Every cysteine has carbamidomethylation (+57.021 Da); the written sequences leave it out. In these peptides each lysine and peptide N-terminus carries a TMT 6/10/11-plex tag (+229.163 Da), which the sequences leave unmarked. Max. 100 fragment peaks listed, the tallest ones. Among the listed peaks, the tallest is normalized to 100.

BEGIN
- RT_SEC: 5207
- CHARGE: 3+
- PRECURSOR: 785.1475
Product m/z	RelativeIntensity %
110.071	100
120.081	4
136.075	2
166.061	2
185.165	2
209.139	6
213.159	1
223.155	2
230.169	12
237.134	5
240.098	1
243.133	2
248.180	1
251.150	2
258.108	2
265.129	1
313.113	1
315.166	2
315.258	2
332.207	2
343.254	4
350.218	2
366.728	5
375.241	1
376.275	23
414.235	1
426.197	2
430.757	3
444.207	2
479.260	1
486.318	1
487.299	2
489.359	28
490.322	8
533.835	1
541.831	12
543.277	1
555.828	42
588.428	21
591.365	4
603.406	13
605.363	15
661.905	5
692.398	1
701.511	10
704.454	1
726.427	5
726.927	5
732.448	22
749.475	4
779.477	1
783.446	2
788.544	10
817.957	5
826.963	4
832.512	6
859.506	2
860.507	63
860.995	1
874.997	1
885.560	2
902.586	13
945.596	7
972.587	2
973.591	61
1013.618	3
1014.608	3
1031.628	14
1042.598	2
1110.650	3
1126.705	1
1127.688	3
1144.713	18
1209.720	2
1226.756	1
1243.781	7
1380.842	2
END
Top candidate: LFLEQIHVLENSLVLK [99%]
Modified residues: only the fixed ones; Molecular formula: C105[13C]8H187N23[15N]2O28; Precursor mass error: +0.9 ppm; Cleavages seen: 15 of 15; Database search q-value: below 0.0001; Residues whose order the peaks leave open: none
Assignments:
y1	376.28
y2	489.36
y3	588.43
y4	701.51
y5	788.54
y6	902.59
y7	1031.63
y8	1144.71
y9	1243.78
y10	1380.84
b1	343.25
b2	490.32
b3	603.41
b4	732.45
b5	860.51
b6	973.59
b7	1110.65
b7²⁺	555.83
b8	1209.72
b8²⁺	605.36
b9²⁺	661.91
b10²⁺	726.43
b11²⁺	783.45
b12²⁺	826.96
y6-NH3	885.56
y7-H2O	1013.62
y7-NH3	1014.61
y8-H2O	1126.71
y8-NH3	1127.69
y9-NH3	1226.76
b12-H2O²⁺	817.96
b13-NH3²⁺	875.00
a1	315.26
a4	704.45
a5	832.51
a6	945.60
p-NH3³⁺	779.48
int. VL-CO	185.17
int. HV-CO	209.14
int. VL	213.16
int. IH-CO	223.16
int. HV	237.13
int. EQ-H2O	240.10
int. LE	243.13
int. IH	251.15
int. EQ	258.11
int. NSL	315.17
int. IHV	350.22
int. NSLV	414.24
int. LENS	444.21
int. HVLE	479.26
H immonium	110.07
F immonium	120.08
cleaved tag	230.17
b10²⁺ iso1	726.93

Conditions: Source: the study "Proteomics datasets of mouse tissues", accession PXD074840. The sample material stems from Mus musculus. Sample details: strain: C57BL/6N; sex: male and female mixed in TMT set. The proteins underwent trypsin digestion. Instrument: Orbitrap Exploris 240; fragmentation: HCD.